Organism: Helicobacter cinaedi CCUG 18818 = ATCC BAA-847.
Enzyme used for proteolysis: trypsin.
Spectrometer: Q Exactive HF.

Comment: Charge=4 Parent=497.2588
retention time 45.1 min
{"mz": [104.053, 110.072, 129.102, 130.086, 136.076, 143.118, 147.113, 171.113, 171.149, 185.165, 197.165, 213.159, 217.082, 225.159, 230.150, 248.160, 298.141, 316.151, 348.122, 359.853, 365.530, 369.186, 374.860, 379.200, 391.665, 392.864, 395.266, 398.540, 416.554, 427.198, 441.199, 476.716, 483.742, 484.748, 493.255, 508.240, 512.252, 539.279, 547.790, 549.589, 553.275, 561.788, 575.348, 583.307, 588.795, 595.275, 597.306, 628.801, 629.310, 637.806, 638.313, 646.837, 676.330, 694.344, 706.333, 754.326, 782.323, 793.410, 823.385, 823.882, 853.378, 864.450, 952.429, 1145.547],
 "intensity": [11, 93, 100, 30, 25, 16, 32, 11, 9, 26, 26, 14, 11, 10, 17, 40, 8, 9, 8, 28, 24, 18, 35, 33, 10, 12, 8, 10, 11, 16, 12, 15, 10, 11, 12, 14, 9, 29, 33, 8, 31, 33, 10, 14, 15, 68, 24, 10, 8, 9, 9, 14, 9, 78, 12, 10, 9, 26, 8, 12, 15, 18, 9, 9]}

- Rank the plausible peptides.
  1. KIVAYHESGHAVVSEMTK, probability 0.99

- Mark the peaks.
  104.053: imm M | 110.072: imm H | 129.102: y1-18 | 130.086: y1-17 | 136.076: imm Y | 143.118: internal VA-28 | 147.113: y1 | 171.113: internal VA | 185.165: internal IV-28 | 213.159: internal IV | 217.082: internal ES | 225.159: b2-17 | 230.150: y2-18 | 248.160: y2 | 298.141: y5^2 | 316.151: internal VSE | 348.122: internal SEM | 374.860: b10^3 | 379.200: y3 | 395.266: b4-17 | 398.540: b11^3 | 484.748: b9-17^2 | 493.255: b9^2 | 508.240: y4 | 553.275: b10-17^2 | 561.788: b10^2 | 575.348: b5 | 588.795: b11-17^2 | 595.275: y5 | 597.306: b11^2 | 628.801: y12-18^2 | 637.806: y12^2 | 638.313: y12^2 13C | 646.837: b12^2 | 676.330: y6-18 | 694.344: y6 | 706.333: y13^2 | 793.410: y7 | 823.385: y15^2 | 823.882: y15^2 13C | 864.450: y8 | 1145.547: y11

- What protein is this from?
  ATP-dependent zinc metalloprotease FtsH (ftsH_2, A0AAI8ML69), residues 430 to 447.